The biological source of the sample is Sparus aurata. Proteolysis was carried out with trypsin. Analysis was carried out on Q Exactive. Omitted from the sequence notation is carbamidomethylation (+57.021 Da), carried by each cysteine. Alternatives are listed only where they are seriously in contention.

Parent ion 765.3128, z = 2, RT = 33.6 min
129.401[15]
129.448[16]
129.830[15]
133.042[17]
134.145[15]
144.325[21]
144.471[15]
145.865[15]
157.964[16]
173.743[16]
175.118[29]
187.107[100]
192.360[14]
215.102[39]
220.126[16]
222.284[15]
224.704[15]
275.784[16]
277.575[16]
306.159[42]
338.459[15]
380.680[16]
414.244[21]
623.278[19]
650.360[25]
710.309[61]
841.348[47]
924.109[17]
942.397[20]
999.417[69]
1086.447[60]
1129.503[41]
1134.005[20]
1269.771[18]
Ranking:
1. DVDNSGTMSSTEMR | 0.99
Modified residues: none
Formula: C57H96N18O27S2
Monoisotopic mass: 1528.6134 Da
Mass error: -1.5 ppm
Intensity explained: 53%
Bond coverage: 9 of 13
Explained peaks:
mz,ion
175.118,y1
187.107,a2
215.102,b2
306.159,y2
623.278,y5
710.309,y6
841.348,y7
942.397,y8
999.417,y9
1086.447,y10